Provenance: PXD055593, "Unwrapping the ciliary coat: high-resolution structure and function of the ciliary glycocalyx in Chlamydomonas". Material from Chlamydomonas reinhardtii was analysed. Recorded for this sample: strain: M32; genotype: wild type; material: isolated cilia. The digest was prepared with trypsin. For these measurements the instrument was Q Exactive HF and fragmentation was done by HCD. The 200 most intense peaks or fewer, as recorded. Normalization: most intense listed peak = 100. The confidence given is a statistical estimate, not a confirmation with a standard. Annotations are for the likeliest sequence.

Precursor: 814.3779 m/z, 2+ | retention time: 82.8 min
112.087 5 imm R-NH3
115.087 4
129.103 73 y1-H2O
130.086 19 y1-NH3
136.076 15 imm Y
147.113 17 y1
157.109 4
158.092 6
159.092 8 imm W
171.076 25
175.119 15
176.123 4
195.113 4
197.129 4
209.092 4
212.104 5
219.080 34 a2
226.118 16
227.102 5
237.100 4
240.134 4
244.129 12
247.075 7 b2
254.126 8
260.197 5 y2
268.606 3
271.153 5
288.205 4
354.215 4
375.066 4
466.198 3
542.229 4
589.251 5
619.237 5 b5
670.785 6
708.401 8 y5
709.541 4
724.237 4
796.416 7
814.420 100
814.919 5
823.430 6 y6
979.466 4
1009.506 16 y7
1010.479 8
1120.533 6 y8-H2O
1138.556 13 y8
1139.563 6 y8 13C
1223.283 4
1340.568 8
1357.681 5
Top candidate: DMDKEWDREYLK
ID confidence: almost certain, 99%
PTMs: none
Intensity explained: 44%
Backbone bonds with an ion: 7 of 11
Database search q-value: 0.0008
From protein: Calcium-transporting ATPase (CHLRE_02g145100v5, A0A2K3E3U6)
Observed mass: 1626.741 Da